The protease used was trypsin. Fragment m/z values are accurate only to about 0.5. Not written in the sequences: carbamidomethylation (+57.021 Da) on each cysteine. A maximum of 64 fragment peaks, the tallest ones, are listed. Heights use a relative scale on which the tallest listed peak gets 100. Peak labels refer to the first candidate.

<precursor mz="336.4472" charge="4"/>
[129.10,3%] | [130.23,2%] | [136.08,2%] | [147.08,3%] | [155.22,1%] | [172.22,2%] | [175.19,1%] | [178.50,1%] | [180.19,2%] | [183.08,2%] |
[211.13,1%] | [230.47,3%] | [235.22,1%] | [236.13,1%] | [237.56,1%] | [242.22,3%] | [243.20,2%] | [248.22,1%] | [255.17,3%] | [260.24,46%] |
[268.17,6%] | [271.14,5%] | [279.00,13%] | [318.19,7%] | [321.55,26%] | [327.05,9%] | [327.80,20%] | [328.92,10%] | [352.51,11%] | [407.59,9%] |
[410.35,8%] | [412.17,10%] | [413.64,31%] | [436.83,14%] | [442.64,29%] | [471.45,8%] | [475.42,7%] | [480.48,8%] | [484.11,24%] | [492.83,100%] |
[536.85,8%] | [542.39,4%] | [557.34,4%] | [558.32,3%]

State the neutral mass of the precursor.
The neutral mass is 1341.760 Da, from (m/z − 1.00728) × 4.

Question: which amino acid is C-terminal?
Lysine [K].

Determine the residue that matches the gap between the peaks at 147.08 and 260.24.
The distance between the peaks is 113.16, which fits the residue mass of leucine or isoleucine (L/I), 113.08.

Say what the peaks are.
147.08 (y1 +K), 260.24 (y2 +L), 180.19 (y3²⁺ +V), 480.48 (y8²⁺), 536.85 (y9²⁺ +I), 410.35 (y10³⁺ +R), 271.14 (b2 +NR), 136.08 (b2²⁺), 321.55 (b5²⁺ +IEK), 492.83 (b8²⁺ +VED), 542.39 (b9²⁺ +V), 129.10 (y1-H2O), 242.22 (y2-H2O)

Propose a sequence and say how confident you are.
NRIEKVEDVLK (very strong)

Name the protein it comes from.
Polyribonucleotide nucleotidyltransferase (pnp, A6QGH3), residues 661 to 671.

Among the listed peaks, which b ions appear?
b2, b5, b8 and b9.